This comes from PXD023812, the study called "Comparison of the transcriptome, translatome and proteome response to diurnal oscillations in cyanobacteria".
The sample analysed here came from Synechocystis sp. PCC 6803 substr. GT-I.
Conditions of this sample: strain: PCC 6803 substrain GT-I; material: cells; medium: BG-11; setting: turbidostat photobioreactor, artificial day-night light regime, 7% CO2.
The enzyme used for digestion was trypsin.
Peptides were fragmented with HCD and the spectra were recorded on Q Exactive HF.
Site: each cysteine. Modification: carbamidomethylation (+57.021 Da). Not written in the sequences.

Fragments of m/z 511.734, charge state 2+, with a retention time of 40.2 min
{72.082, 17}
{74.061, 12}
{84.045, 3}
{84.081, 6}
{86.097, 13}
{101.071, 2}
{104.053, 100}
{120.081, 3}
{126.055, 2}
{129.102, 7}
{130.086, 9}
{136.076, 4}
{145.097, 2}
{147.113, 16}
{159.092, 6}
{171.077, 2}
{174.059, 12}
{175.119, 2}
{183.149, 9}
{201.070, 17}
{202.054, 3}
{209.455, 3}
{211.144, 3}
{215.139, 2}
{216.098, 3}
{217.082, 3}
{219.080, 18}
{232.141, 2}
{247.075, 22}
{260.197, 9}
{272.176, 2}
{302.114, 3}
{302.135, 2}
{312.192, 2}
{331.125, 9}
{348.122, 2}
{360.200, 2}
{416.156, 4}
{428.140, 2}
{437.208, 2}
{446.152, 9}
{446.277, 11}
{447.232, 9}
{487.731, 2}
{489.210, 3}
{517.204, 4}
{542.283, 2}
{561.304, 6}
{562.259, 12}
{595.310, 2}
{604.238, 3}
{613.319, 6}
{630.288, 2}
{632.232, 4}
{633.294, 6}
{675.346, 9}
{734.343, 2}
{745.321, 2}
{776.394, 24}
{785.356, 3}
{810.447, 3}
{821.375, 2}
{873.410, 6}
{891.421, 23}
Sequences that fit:
1. MDTNDWLK: 99%
Modified residues: none | Intensity explained: 68% | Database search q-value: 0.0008 | From protein: Slr0058 protein (slr0058, Q55149) | Residues: 36-43 | Organism: Synechocystis sp. | Observed mass: 1021.453 Da | Peptide ends: one end was not made by the enzyme | Residues whose order the peaks leave open: none
Peak labels: Imm-T 74.061, Imm-K-NH3 84.081, Imm-L/I 86.097, Imm-M 104.053, y1-H2O 129.102, y1-NH3 130.086, y1 147.113, Imm-W 159.092, int(TN) 216.098, int(DT) 217.082, a2 219.080, b2 247.075, y2 260.197, int(DW) 302.114, int(DTN) 331.125, b3 348.122, int(NDW) 416.156, y7-H2O++ 437.208, int(DTND) 446.152, y3 446.277, int(TNDW) 517.204, y4 561.304, y5 675.346, y6 776.394, y7-H2O 873.410, y7 891.421